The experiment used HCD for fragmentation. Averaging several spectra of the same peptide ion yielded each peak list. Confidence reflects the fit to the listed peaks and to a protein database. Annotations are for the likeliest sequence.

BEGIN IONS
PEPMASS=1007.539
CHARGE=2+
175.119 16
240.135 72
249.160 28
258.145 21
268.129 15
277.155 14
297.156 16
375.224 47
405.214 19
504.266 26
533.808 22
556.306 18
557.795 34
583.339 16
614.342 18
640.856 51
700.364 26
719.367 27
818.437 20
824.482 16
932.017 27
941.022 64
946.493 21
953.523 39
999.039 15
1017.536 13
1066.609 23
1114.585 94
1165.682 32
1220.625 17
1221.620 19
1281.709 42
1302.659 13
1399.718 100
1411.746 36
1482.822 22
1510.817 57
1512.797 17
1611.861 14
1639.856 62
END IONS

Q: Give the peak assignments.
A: internal-EK-H2O 240.135 | internal-EK 258.145 | y3 375.224 | y4 504.266 | b9 2+ 533.808 | b10 2+ 583.339 | b5 614.342 | b11 2+ 640.856 | b7 824.482 | b16-H2O 2+ 932.017 | b16 2+ 941.022 | b8 953.523 | b9 1066.609 | b10 1165.682 | b12 1411.746 | a13 1482.822 | b13 1510.817 | a14 1611.861 | b14 1639.856

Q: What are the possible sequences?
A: MVVRQPLELVDMVEKLD, very strong, 99%

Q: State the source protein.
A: Small ribosomal subunit protein uS9 (rpsI, P0A7X3), residues 46 to 62.

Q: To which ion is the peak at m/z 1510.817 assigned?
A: It is b13 at m/z 1510.817: the first 13 residues (MVVRQPLELVDMV), charge 1+.

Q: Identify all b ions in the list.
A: b5, b7, b8, b9, b10, b11, b12, b13, b14 and b16.

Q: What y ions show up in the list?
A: y3 and y4.